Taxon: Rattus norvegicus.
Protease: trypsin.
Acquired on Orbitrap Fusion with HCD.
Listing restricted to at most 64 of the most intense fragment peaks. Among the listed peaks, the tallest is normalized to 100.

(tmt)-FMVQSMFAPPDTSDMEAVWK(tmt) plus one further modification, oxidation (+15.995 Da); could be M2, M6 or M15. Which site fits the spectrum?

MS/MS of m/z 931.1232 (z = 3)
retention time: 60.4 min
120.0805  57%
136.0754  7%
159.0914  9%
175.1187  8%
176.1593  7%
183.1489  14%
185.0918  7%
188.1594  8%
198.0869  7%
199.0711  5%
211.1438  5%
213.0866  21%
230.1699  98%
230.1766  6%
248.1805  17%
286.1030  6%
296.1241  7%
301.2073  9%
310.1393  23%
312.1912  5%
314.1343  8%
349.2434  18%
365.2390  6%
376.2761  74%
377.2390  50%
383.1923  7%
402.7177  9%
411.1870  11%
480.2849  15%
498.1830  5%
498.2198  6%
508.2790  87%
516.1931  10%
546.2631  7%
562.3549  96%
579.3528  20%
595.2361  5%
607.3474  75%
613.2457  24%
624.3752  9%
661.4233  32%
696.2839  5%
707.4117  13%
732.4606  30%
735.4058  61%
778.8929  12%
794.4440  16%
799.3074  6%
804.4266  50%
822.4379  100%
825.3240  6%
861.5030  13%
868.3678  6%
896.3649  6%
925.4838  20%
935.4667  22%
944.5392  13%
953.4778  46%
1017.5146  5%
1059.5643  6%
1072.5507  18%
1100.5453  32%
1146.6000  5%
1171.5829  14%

A fit to b6 at 953.4778, b7 at 1100.5453 and b8 at 1171.5829 is obtained with M15 and not with M6. A modification at M15 accounts for b2 at 508.2790, b3 at 607.3474 and b5 at 822.4379, whereas one at M2 does not. Result: site M15, (tmt)-FMVQSMFAPPDTSDM(ox)EAVWK(tmt).

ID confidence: very high, 99%
Peak assignments:
376.28  y1 +K(tmt)
562.35  y2 +W
661.42  y3 +V
732.46  y4 +A
861.50  y5 +E
377.24  b1 +(tmt)-F
508.28  b2 +M
607.35  b3 +V
735.41  b4 +Q
822.44  b5 +S
953.48  b6 +M
1100.55  b7 +F
1171.58  b8 +A
944.54  y6-64
1059.56  y7-64
1146.60  y8-64
804.43  b5-18
935.47  b6-18
349.24  a1
480.28  a2
579.35  a3
707.41  a4
794.44  a5
925.48  a6
1072.55  a7
185.09  PD-28 internal
213.09  PD internal
296.12  PDT-18 internal
310.14  PPD internal
314.13  PDT internal
411.19  PPDT internal
498.22  PPDTS internal
516.19  PDTSD internal
613.25  PPDTSD internal
120.08  Imm-F
159.09  Imm-W
230.17  tag ion